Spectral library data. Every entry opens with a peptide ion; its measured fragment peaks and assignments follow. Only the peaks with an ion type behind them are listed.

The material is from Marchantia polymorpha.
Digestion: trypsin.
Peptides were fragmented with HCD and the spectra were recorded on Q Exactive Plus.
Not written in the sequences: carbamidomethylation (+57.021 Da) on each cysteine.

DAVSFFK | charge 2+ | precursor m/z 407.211
120.08	335	Imm-F
129.10	193	y1-H2O
130.09	95	y1-NH3
143.12	94	internal AV-CO
147.11	234	y1
159.08	999	a2
159.11	42	internal VS-CO
171.11	27	internal AV
187.07	484	b2
187.11	52	internal VS
207.11	95	internal SF-CO
235.11	131	internal SF
258.14	34	a3
276.17	54	y2-H2O
286.14	41	b3
294.18	455	y2
314.18	30	y5++
316.16	130	internal VSF-H2O
334.17	60	internal VSF
382.17	29	internal SFF
441.25	131	y3
528.28	623	y4
609.33	33	y5-H2O
627.35	434	y5
698.39	27	y6
Confidence in the match: 99%

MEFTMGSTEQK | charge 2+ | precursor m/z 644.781
101.07	32	Imm-Q
102.06	51	Imm-E
104.05	489	Imm-M
120.08	303	Imm-F
129.10	169	y1-H2O
130.09	73	y1-NH3
147.11	132	y1
221.13	125	internal FT-CO
231.11	50	internal FT-H2O
233.09	787	a2
249.12	155	internal FT
257.16	62	y2-H2O
258.14	131	y2-NH3
261.09	999	b2
275.17	142	y2
360.16	64	internal EFT-H2O
378.17	34	internal EFT
386.20	66	y3-H2O
404.21	46	y3
408.16	141	b3
491.19	93	b4-H2O
505.26	90	y4
505.73	55	y9-H2O++
509.21	67	b4
592.29	95	y5
649.31	586	y6
780.35	497	y7
863.38	41	y8-H2O
864.37	37	y8-NH3
881.40	490	y8
1010.46	73	y9-H2O
1028.47	634	y9
1139.50	47	y10-H2O
1157.51	130	y10
Confidence in the match: 99%

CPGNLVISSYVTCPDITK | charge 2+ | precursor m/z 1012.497
129.10	220	y1-H2O
133.04	91	a1
136.08	132	Imm-Y
147.11	154	y1
213.09	73	internal PD
228.13	74	internal NL
248.16	177	y2
258.09	111	b2
269.12	103	internal PGN
285.16	82	internal GNL
315.11	150	b3
327.20	106	internal NLV
361.24	76	y3
382.21	198	internal PGNL
412.13	159	b4-NH3
429.15	341	b4
481.28	161	internal PGNLV
514.24	212	a5
525.21	391	b5-NH3
542.24	456	b5
573.32	587	y5
613.31	183	a6
624.28	332	b6-NH3
641.31	466	b6
726.39	92	a7
733.35	235	y6
737.36	135	b7-NH3
754.39	230	b7
834.40	351	y7
841.42	70	b8
932.47	83	y17++
933.47	183	y8
1003.49	289	parent-H2O++
1096.54	208	y9
1183.56	284	y10
1190.59	72	b11
1270.59	975	y11
1291.62	109	b12
1383.68	999	y12
1482.74	570	y13
1595.82	149	y14
1709.89	70	y15
Confidence in the match: 99%

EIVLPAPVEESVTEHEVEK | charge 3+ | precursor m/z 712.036
102.06	38	a1
129.10	36	y1-H2O
141.10	125	internal PA-CO
147.11	43	y1
169.10	158	internal PA
169.13	121	internal PV-CO
185.16	77	internal IV-CO
187.11	44	internal SV
197.13	150	internal PV
201.12	24	internal VT
211.14	24	internal LP
213.16	49	internal IV
215.14	489	a2
225.12	66	b2-H2O
243.13	515	b2
258.15	33	y2-H2O
266.15	31	internal PAP
276.15	59	y2
282.18	30	internal LPA
324.19	210	b3-H2O
326.17	80	internal PVE
342.20	276	b3
358.16	23	internal VEE
365.22	47	internal PAPV
375.22	52	y3
455.21	55	internal PVEE
455.29	27	b4
494.26	35	internal PAPVE
504.27	46	y4
623.30	52	internal PAPVEE
641.32	71	y5
649.30	22	y11-H2O++
658.31	37	y11++
707.84	34	y12++
747.36	79	y13-H2O++
756.36	999	y13++
770.36	33	y6
791.88	142	y14++
831.40	35	y15-H2O++
840.41	727	y15++
871.41	107	y7
896.95	163	y16++
970.49	48	y8
1057.51	102	y9
1186.56	81	y10
1315.60	144	y11
1414.67	46	y12
1511.72	131	y13
Confidence in the match: 99%

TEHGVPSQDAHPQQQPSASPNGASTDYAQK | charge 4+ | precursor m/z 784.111
110.07	239	Imm-H
129.10	371	y1-H2O
147.11	244	y1
212.10	291	internal PN
269.12	207	internal PNG
368.15	202	b3
425.18	284	b4
496.25	163	a5
504.89	162	b14+++
506.24	303	b5-H2O
509.27	211	y4
524.25	896	b5
576.27	959	y11++
611.27	175	y12-NH3++
619.79	311	y12++
725.34	211	y6
756.84	237	b14++
812.38	583	y7
820.87	999	b15++
883.41	155	y8
903.90	208	b17-H2O++
939.42	203	y18++
940.44	548	y9
948.43	254	b18++
982.94	400	b19-H2O++
991.94	443	b19++
1011.48	206	y29+++
1054.46	358	y10
1117.49	225	b22-NH3++
1134.50	337	y11-NH3
1151.54	520	y11
1152.52	307	b23-H2O++
Confidence in the match: 99%

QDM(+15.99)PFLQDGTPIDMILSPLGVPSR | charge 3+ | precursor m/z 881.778
104.05	82	Imm-M
120.08	163	Imm-F
175.12	81	y1
183.15	252	internal PI-CO
211.14	114	internal PI
244.09	77	b2
247.07	58	internal DM
268.16	65	internal PLG
326.17	772	internal PID
359.20	542	y3
363.22	250	y7++
367.23	58	internal PLGV
374.10	126	b3-NH3
391.13	138	b3
457.21	189	internal PIDM
458.27	71	y4
486.27	87	internal PFLQ
515.29	253	y5
570.29	115	internal PIDMI
601.29	65	internal PFLQD
618.22	110	b5-NH3
628.37	71	y6
635.24	99	b5
725.43	995	y7
731.30	69	b6-NH3
748.32	203	b6
812.46	999	y8
858.37	58	b7-H2O
876.39	159	b7
925.54	899	y9
1038.63	189	y10
1085.48	61	b10-CH4SO
1131.48	167	b10-H2O
1149.48	314	b10
1169.65	86	y11
1284.69	179	y12
1474.62	56	b13
1494.84	110	y14
Confidence in the match: 99%